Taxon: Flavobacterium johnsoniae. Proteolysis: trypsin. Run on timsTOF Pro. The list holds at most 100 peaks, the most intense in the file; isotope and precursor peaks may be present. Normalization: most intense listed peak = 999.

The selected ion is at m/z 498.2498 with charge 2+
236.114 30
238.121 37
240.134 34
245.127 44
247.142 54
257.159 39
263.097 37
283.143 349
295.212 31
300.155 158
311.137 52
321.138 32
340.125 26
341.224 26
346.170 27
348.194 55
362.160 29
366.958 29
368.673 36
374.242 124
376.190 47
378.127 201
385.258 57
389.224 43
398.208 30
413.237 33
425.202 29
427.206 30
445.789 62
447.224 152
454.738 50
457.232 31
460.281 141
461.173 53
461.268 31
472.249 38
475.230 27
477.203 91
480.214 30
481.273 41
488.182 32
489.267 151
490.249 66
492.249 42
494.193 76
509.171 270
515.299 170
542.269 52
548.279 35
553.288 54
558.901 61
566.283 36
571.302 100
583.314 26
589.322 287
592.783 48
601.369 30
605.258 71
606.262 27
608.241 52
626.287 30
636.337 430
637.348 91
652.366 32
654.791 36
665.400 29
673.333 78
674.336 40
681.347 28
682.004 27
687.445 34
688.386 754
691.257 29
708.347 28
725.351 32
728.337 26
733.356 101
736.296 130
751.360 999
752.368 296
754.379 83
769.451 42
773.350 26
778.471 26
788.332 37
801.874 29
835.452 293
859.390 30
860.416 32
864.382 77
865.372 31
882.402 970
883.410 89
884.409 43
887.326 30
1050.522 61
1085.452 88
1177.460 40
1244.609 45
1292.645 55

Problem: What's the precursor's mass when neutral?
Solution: 994.485 Da; that is (m/z − 1.00728) times 2.

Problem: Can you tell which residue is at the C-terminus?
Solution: Lysine, i.e. K.

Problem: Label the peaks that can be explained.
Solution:
- 374.242: y3 +VQK
- 489.267: y4 +D
- 636.337: y5 +F
- 751.360: y6 +D
- 376.190: y6++
- 882.402: y7 +M
- 245.127: b2 +IM
- 257.159: y2-H2O
- 472.249: y4-NH3
- 733.356: y6-H2O
- 864.382: y7-H2O
- 865.372: y7-NH3
- 378.127: int. DFD
- 509.171: int. MDFD
- 752.368: y6 M+1
- 883.410: y7 M+1
- 884.409: y7 M+2

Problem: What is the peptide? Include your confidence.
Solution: IMDFDVQK (confidence 99%)